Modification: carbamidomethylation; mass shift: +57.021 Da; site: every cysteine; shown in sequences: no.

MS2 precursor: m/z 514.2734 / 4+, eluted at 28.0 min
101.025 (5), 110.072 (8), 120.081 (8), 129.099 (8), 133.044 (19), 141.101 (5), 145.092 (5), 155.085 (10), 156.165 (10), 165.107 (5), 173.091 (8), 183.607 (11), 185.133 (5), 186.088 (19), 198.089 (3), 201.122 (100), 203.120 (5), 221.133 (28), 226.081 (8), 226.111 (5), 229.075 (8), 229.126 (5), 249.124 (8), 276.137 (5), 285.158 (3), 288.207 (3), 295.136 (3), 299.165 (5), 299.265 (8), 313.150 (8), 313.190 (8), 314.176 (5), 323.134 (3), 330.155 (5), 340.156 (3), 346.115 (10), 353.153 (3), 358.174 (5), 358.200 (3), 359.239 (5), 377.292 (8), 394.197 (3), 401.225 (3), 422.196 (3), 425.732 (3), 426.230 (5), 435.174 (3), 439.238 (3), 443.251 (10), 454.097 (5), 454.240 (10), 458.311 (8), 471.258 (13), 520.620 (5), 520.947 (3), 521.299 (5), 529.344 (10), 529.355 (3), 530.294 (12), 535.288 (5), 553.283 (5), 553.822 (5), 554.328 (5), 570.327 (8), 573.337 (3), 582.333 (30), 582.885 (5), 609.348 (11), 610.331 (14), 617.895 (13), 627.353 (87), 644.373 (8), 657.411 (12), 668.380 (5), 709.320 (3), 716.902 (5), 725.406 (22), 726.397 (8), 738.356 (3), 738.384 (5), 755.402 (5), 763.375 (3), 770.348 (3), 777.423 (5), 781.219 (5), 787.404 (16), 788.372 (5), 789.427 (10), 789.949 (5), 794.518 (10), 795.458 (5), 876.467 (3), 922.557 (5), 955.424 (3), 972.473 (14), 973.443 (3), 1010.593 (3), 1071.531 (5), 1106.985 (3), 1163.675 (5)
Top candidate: DITFQNTAGPSKHQAVALR
Probability: 0.99
Other contenders: none found
Modified residues: none
Elemental formula: C89H144N28O28
Intensity explained: 34%
Bond coverage: 13 of 18
Precursor neutral mass: 2053.064 Da
Order not fixed by the main ion series: D1-I2, T7-A8, P10-S11, K12-H13, L18-R19
Annotation:
110.072 H immonium
120.081 F immonium
201.122 a2
229.126 b2
288.207 y2
313.150 AGPS internal
313.190 PSK internal
330.155 b3
359.239 y3
458.311 y4
529.344 y5
553.822 y10++
554.328 y10++ isotope
573.337 y11-H2O++
582.333 y11++
609.348 y17+++
657.411 y6
668.380 y13++
716.902 y14-NH3++
725.406 y14++
763.375 b14++
777.423 y7-NH3
789.427 y15++
922.557 y8
1163.675 y11

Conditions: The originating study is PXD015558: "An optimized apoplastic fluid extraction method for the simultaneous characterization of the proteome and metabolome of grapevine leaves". Organism(s): Vitis vinifera. Sample conditions: material: leaf apoplastic fluid; extract: apoplastic proteins, methanol/ammonium acetate precipitated, in-gel trypsin digest. Protein cleavage by trypsin. Recorded on TripleTOF 6600.